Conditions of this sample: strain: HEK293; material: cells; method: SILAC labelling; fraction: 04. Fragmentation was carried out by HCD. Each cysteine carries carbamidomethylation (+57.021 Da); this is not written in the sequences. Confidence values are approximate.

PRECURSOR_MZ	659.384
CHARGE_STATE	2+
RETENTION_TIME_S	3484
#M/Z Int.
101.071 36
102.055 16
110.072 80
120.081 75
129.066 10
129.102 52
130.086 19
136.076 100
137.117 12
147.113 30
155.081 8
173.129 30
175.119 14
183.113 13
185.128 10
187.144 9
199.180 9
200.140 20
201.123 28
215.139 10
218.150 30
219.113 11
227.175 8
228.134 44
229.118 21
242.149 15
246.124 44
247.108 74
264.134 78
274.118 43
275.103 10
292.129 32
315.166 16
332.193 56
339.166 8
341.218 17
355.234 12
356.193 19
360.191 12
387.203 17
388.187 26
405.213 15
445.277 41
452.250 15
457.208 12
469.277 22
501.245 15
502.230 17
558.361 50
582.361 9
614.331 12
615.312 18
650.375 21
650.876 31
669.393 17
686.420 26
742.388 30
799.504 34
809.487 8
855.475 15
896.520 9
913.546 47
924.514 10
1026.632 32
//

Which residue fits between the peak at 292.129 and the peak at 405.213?
It works out to 113.084, which fits leucine or isoleucine (L/I) (residue mass 113.084).

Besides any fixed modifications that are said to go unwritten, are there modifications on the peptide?
Nope.

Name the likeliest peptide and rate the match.
QYINLQLLNAK (0.99)

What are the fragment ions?
101.071 -> a1 | 129.102 -> y1-H2O | 130.086 -> y1-NH3 | 136.076 -> imm Y | 147.113 -> y1 | 199.180 -> int(LL-CO) | 200.140 -> y2-H2O | 201.123 -> y2-NH3 | 218.150 -> y2 | 227.175 -> int(LL) | 228.134 -> int(IN) | 242.149 -> int(LQ) | 264.134 -> a2 | 274.118 -> b2-H2O | 275.103 -> b2-NH3 | 292.129 -> b2 | 315.166 -> y3-NH3 | 332.193 -> y3 | 341.218 -> int(INL) | 355.234 -> int(LQL) | 356.193 -> int(NLQ) | 387.203 -> b3-H2O | 388.187 -> b3-NH3 | 405.213 -> b3 | 445.277 -> y4 | 469.277 -> int(INLQ) | 501.245 -> b4-H2O | 502.230 -> b4-NH3 | 558.361 -> y5 | 614.331 -> b5-H2O | 615.312 -> b5-NH3 | 650.375 -> precursor-H2O 2+ | 650.876 -> precursor-H2O 2+ 13C | 669.393 -> y6-NH3 | 686.420 -> y6 | 742.388 -> b6-H2O | 799.504 -> y7 | 855.475 -> b7-H2O | 896.520 -> y8-NH3 | 913.546 -> y8 | 1026.632 -> y9

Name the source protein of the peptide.
Isoleucine--tRNA ligase, cytoplasmic (IARS1, P41252), residues 1172 to 1182.